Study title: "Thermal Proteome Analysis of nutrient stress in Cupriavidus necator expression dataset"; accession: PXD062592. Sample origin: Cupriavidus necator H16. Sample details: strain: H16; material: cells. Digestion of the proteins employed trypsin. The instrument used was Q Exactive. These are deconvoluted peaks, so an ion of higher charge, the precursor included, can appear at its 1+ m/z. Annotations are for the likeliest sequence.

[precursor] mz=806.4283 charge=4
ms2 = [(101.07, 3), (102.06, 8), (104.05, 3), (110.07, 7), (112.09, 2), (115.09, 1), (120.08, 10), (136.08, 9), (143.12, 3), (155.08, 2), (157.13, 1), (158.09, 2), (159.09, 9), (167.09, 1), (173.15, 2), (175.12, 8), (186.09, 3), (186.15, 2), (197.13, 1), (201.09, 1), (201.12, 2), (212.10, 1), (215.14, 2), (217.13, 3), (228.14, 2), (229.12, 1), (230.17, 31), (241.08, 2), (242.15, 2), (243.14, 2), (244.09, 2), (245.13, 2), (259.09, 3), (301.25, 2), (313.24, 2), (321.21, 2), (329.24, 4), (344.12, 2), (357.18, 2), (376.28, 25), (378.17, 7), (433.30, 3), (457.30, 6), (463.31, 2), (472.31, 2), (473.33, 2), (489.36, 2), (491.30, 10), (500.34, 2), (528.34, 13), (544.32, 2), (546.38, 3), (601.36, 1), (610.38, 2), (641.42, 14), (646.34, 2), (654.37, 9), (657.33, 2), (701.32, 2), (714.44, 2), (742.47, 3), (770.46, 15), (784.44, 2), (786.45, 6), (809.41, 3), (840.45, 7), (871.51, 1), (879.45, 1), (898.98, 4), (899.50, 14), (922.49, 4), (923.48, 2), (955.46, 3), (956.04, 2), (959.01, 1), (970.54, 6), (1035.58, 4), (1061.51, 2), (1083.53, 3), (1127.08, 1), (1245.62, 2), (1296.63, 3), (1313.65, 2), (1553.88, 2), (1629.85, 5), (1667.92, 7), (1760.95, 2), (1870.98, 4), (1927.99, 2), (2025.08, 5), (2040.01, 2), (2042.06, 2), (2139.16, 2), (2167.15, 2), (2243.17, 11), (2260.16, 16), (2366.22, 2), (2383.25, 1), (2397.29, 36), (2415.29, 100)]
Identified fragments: 376.28 y1 +K(+229.16); 491.30 y2 +D; 654.37 y3 +Y; 840.45 y4 +W; 1083.53 y6 +QD; 1553.88 y8 +K(+229.16)I; 1667.92 y9 +N; 898.98 y10^2 +E; 2025.08 y12 +DL; 1127.08 y14^2 +NN; 329.24 b1 +(+229.16)-V; 457.30 b2 +Q; 528.34 b3 +A; 641.42 b4 +L; 770.46 b5 +E; 899.50 b6 +E; 970.54 b7 +A; 1313.65 b10 +NND; 2383.25 b17; 1296.63 b10-NH3; 2366.22 b17-NH3; 301.25 a1; 500.34 a3; 742.47 a5; 871.51 a6; 344.12 int(NND); 357.18 int(LEN); 601.36 int(ENK(+229.16)); 714.44 int(LENK(+229.16)); 101.07 Q immonium; 102.06 E immonium; 136.08 Y immonium; 159.09 W immonium; 230.17 whole tag
Candidate: (+229.16)-VQALEEANNDLENK(+229.16)IQDWYDK(+229.16), probability 99%
Chemical formula: C134[13C]12H227N32[15N]3O46 | Theoretical neutral mass: 3221.6813 Da | Explained intensity: 42% | Bonds covered: 17 of 20 | Species: Homo sapiens